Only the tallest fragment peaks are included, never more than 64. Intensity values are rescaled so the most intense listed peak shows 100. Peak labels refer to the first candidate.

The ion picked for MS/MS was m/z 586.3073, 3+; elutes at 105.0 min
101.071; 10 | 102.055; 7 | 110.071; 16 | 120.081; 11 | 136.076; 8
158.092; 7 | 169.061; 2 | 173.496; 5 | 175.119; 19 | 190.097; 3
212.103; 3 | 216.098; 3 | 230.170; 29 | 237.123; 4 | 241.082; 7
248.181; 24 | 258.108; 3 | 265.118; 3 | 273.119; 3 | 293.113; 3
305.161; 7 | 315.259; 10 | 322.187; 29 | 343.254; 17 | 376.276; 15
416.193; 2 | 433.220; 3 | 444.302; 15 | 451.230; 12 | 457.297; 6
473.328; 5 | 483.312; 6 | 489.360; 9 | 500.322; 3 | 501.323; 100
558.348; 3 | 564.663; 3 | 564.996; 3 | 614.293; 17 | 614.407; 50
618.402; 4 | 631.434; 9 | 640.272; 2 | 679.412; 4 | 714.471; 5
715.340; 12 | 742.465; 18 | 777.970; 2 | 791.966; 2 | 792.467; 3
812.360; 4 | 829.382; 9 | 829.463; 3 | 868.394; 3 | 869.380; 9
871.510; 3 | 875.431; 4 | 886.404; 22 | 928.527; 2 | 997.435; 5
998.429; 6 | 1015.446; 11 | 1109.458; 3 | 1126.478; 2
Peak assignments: y1 +R at 175.119, y2 +F at 322.187, y3 +E at 451.230, y4 +Y at 614.293, y5 +T at 715.340, y6 +N at 829.382, y7 +G at 886.404, y8 +E at 1015.446, b1 +[TMT6plex]-I at 343.254, b2 +T at 444.302, b3 +G at 501.323, b4 +L at 614.407, b5 +Q at 742.465, b6 +E at 871.510, b7 +G at 928.527, y1-NH3 at 158.092, y2-NH3 at 305.161, y3-H2O at 433.220, y6-NH3 at 812.360, y7-H2O at 868.394, y7-NH3 at 869.380, y8-H2O at 997.435, y8-NH3 at 998.429, y9-NH3 at 1126.478, b3-H2O at 483.312, a1 at 315.259, a3 at 473.328, a5 at 714.471, int NT at 216.098, int TY-CO at 237.123, int QE at 258.108, int TY at 265.118, int GNT at 273.119, int YE at 293.113, imm Q at 101.071, imm E at 102.055, imm F at 120.081, imm Y at 136.076, intact tag at 230.170
Sequences that fit:
#1 [TMT6plex]-ITGLQEGNTYEFR - 0.99
Modified residues: a TMT 6/10/11-plex tag on the N-terminus; Monoisotopic mass: 1755.8995 Da; Bonds covered: 12 of 12; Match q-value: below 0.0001

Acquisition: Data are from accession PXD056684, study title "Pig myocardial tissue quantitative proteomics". Organism(s): Sus scrofa domesticus. Sample conditions: strain: Large White; material: myocardial tissue. Enzymatic digestion was performed using trypsin. Acquired on Orbitrap Fusion with HCD.